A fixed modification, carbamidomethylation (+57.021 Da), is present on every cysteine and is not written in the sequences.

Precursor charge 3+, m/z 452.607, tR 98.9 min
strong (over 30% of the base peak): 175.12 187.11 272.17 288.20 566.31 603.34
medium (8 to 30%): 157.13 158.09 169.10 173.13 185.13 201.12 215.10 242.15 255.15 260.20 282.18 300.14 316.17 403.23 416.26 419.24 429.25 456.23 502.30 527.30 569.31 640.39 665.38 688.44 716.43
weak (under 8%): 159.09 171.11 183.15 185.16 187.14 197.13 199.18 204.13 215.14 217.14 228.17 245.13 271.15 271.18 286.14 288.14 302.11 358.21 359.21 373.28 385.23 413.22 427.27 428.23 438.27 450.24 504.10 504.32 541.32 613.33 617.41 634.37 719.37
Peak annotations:
| m/z | ion |
|---|---|
| 158.09 | y1-NH3 |
| 175.12 | y1 |
| 228.17 | b2 |
| 255.15 | b5-H2O(2+) |
| 271.18 | y2-NH3 |
| 282.18 | internal PAI |
| 288.20 | y2 |
| 300.14 | internal MPA |
| 359.21 | b3 |
| 403.23 | y3 |
| 413.22 | internal MPAI |
| 428.23 | internal KMPA |
| 502.30 | y4 |
| 527.30 | b5 |
| 603.34 | y5 |
| 640.39 | b6 |
| 716.43 | y6 |
Suggested sequence: VKMPAIITVDLR
Confidence: 0.99
PTMs: none
Monoisotopic mass: 1354.8006 Da
Bonds covered: 9 of 11
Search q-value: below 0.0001
Source protein: Electron transfer flavoprotein subunit beta (etfB, Q5LVI1)
Protein's organism: Ruegeria pomeroyi
Measured neutral mass: 1354.799 Da
Residues whose order the peaks leave open: V1-K2, P4-A5

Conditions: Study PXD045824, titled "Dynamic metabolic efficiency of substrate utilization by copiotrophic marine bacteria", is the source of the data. The study covers Alteromonas macleodii and Ruegeria pomeroyi DSS-3. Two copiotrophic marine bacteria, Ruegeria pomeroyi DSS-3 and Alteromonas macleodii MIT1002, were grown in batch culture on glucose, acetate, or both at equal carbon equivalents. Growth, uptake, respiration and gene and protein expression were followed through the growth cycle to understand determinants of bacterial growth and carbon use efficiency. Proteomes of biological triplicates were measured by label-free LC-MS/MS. Experimental condition: strain: DSS-3; material: cells; medium: acetate. The sample was digested using trypsin. Mass spectrometer used: Orbitrap Fusion.